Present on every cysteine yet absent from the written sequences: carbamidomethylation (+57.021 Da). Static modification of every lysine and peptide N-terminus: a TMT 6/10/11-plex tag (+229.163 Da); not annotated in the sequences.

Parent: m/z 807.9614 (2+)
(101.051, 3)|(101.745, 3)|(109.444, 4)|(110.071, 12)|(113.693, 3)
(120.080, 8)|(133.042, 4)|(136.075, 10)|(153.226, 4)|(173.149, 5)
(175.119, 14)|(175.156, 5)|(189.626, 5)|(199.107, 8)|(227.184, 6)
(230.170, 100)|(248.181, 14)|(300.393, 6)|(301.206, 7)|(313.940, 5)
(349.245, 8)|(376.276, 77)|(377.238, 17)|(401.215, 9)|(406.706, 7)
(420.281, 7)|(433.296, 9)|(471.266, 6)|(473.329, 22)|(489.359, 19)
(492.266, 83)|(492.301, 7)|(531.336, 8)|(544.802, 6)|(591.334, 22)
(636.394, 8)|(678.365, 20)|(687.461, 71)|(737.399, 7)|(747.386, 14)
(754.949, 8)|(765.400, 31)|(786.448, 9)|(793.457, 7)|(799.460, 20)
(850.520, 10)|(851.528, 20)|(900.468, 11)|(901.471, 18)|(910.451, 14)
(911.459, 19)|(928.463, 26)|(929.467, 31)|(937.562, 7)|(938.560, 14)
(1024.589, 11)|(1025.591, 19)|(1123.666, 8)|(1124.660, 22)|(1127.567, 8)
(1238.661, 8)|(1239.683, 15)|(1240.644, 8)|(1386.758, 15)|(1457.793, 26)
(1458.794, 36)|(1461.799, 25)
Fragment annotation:
| m/z | ion |
|---|---|
| 376.276 | y1 +K |
| 489.359 | y2 +L |
| 687.461 | y4 +PT |
| 850.520 | y5 +Y |
| 937.562 | y6 +S |
| 1024.589 | y7 +S |
| 1123.666 | y8 +V |
| 377.238 | b1 +F |
| 492.266 | b2 +D |
| 591.334 | b3 +V |
| 678.365 | b4 +S |
| 765.400 | b5 +S |
| 928.463 | b6 +Y |
| 747.386 | b5-H2O |
| 910.451 | b6-H2O |
| 349.245 | a1 |
| 737.399 | a5 |
| 900.468 | a6 |
| 199.107 | internal PT |
| 120.080 | imm F |
| 136.075 | imm Y |
| 230.170 | whole tag |
Best hit: FDVSSYPTLK
Posterior probability: 0.99
Lower-ranked matches: none in contention
Precursor mass error: +0.7 ppm
Explained intensity: 53%
Protein match: Protein disulfide-isomerase (PDIA4, A0ABI8A4T8)
Organism: Felis catus
Measured neutral mass: 1613.908 Da
Residues the ladder does not order: P7-T8

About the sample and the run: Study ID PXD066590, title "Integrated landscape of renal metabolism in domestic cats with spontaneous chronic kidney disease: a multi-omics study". Derived from Felis catus. Recorded for this sample: material: kidney cortex. Digestion of the proteins employed trypsin. The instrument in this experiment was Orbitrap Fusion Lumos.